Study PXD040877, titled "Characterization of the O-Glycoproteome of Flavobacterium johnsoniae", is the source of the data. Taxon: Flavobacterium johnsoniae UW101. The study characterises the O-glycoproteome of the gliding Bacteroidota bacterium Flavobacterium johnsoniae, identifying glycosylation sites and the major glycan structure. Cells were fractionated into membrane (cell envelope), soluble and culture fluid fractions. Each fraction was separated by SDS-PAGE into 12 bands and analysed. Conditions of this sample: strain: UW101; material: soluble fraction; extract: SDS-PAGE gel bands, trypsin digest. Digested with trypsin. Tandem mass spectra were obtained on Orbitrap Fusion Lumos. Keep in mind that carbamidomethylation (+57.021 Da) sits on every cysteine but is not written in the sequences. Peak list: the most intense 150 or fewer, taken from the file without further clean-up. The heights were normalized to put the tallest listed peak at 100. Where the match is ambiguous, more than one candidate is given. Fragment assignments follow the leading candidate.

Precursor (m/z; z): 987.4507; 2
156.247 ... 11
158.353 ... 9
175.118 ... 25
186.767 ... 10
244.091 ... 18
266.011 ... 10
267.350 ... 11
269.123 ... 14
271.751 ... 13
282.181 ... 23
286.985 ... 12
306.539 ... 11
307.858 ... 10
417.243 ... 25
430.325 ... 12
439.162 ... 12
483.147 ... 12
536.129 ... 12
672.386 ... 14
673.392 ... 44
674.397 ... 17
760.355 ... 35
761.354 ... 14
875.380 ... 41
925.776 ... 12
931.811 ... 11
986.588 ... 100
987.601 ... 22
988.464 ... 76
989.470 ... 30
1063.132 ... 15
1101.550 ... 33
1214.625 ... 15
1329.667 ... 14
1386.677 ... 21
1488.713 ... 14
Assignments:
- y1, 175.118
- y3, 417.243
- y6, 760.355
- y7, 875.380
- y9, 1101.550
- y10, 1214.625
- y11, 1329.667
- y12, 1386.677
- b2, 244.091
- y6 iso1, 761.354
Peptide candidates:
- ENENTGDLILDNNDLER (near certain)
Modified residues: none; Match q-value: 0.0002; Order taken from the database: E1-N2, E3-T5, N12-D14, L15-E16